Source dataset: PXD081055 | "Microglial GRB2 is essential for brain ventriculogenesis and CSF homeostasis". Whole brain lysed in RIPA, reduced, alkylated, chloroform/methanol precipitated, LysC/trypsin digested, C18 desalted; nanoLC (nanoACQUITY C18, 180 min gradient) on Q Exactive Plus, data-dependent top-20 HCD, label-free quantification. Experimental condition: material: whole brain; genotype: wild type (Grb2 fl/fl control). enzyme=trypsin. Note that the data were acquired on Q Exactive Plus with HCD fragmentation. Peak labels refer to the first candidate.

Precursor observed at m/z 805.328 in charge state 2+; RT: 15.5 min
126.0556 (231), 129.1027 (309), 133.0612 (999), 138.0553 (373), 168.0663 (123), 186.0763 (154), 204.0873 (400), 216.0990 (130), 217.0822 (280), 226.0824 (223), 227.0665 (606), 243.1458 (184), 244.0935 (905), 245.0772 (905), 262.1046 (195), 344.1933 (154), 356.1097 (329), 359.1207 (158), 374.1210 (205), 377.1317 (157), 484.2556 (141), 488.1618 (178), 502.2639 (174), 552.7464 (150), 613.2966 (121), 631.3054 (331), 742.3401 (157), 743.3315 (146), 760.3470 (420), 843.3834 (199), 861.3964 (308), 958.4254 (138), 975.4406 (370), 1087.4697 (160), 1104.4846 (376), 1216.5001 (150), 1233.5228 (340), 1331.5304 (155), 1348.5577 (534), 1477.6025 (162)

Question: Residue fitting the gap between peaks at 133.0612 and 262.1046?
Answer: A difference of 129.0434 is observed; it matches glutamate (E), residue mass 129.0426.

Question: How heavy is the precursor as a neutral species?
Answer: It comes to 1608.641 Da, via (m/z − 1.00728) × 2.

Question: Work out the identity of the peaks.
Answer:
  133.0612 y(1)
  216.0990 int. NT
  243.1458 b(2)
  244.0935 y(2)-H2O
  245.0772 y(2)-NH3
  262.1046 y(2)
  344.1933 b(3)
  356.1097 int. EED-H2O
  359.1207 y(3)-H2O
  374.1210 int. EED
  377.1317 y(3)
  484.2556 b(5)-H2O
  488.1618 y(4)-H2O
  502.2639 b(5)
  552.7464 b(10)²⁺
  613.2966 b(6)-H2O
  631.3054 b(6)
  742.3401 b(7)-H2O
  760.3470 b(7)
  843.3834 b(8)-H2O
  861.3964 b(8)
  975.4406 b(9)
  1104.4846 b(10)
  1216.5001 b(11)-NH3
  1233.5228 b(11)
  1331.5304 b(12)-NH3
  1348.5577 b(12)
  1477.6025 b(13)

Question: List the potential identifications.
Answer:
#1 KNTGTEETNEEDEN (firm, 99%)

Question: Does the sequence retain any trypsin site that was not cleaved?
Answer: 1, on the C-terminal side of K1.

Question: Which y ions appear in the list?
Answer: y1, y2 and y3.